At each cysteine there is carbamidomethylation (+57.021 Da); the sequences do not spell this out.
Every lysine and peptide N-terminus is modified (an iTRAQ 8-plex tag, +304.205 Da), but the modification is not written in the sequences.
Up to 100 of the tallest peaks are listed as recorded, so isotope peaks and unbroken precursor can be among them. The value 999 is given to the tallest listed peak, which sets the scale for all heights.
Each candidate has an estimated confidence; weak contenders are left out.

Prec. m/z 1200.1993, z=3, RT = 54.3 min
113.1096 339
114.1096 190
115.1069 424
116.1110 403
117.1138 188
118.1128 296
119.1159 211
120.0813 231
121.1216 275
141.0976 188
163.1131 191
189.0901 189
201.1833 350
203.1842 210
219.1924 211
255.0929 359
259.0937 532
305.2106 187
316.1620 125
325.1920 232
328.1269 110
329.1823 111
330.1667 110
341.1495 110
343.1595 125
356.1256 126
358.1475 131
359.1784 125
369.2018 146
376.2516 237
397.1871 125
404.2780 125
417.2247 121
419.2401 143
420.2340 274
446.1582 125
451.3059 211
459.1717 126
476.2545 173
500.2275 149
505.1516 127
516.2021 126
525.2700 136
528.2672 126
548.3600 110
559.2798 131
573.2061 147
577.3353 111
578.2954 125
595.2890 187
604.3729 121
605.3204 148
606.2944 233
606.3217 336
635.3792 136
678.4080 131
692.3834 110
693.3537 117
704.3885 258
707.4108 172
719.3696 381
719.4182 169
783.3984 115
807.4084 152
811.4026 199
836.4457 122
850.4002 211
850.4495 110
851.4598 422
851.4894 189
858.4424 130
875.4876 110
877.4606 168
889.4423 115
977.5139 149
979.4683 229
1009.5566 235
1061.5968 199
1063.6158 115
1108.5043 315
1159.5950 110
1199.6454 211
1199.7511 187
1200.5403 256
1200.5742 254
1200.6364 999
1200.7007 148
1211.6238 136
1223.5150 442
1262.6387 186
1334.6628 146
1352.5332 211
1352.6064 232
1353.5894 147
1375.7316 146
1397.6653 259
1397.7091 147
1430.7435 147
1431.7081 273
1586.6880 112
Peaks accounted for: 113.11 reporter | 114.11 reporter | 115.11 reporter | 116.11 reporter | 117.11 reporter | 118.11 reporter | 119.12 reporter | 121.12 reporter | 305.21 whole tag | 420.23 b1 | 606.29 b3 | 979.47 b6 | 1009.56 y6 | 1108.50 b7 | 1211.62 y8 | 1352.61 b9 | 1397.67 y10 | 1586.69 b11
Suggested sequence: DGEIMEEDEFSLEELMGEDSSNKDEL
Confidence: strong
Runners-up: none
Mods: only the fixed ones
Molecular formula: C136[13C]14H236N34[15N]2O61S2
Theoretical neutral mass: 3597.6323 Da
Intensity explained: 23%
Neutral mass: 3597.576 Da
Order not shown by the fragments: G2-E3, I4-E6, D8-E9, F10-S11, L12-M16, G17-E18, D19-S20, S21-L26

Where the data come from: The sample analysed here came from Arachis hypogaea. Conditions of this sample: run type: fraction series; material: shell; extract: high-pH reversed-phase peptide fraction; itraq channels: mixed treatment conditions. Protease for the digest: trypsin. Instrument of acquisition: TripleTOF 5600.